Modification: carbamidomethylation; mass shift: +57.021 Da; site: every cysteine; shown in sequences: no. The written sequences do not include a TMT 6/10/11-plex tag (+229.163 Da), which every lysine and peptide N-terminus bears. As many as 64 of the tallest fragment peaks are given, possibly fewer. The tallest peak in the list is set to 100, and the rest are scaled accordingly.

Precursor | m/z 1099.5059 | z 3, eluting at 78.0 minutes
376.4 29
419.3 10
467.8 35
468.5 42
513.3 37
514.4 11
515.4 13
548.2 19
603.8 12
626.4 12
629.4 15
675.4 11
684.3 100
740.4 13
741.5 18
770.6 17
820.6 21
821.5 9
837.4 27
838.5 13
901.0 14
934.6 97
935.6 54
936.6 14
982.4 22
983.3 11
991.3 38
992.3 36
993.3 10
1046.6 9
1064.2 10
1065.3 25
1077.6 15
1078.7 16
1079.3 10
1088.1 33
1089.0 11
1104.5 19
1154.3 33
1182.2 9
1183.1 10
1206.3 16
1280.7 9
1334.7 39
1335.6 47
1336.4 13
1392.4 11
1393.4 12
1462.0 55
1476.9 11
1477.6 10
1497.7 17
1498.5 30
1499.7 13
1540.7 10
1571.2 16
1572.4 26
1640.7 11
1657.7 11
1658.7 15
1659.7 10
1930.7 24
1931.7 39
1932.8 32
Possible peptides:
1) DAVNSCDITEYCTGDSGQCPPNLHK [very strong]
Formula: C130[13C]8H216N36[15N]2O49S3; Error: +0.3 ppm; Cleavages seen: 17 of 24; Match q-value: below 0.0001; From protein: Disintegrin and metalloproteinase domain-containing protein 23 (Adam23, Q9R1V7); Residues: 559-583
Annotated peaks:
376.4 → y1+
513.3 → y2+
626.4 → y3+
740.4 → y4+
837.4 → y5+
419.3 → y5++
934.6 → y6+
467.8 → y6++
684.3 → y10++
741.5 → y11++
982.4 → y15++
1046.6 → y16++
1476.9 → y24++
515.4 → b3+
629.4 → b4+
991.3 → b7+
1104.5 → b8+
1497.7 → b11+
1657.7 → b12+
1930.7 → b15+
1182.2 → b19++
1077.6 → y7-NH3+
1088.1 → y17-H2O++
820.6 → y13++ or b12-H2O++
1334.7 → b10+ or y21++
514.4 → y2+ 13C
838.5 → y5+ 13C
935.6 → y6+ 13C

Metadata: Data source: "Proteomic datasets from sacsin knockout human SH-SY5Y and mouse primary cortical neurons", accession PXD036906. Taxonomy: Mus musculus. The enzyme used for digestion was trypsin. The peptide ions were fragmented by CID. Fragment tolerance: 0.5 m/z.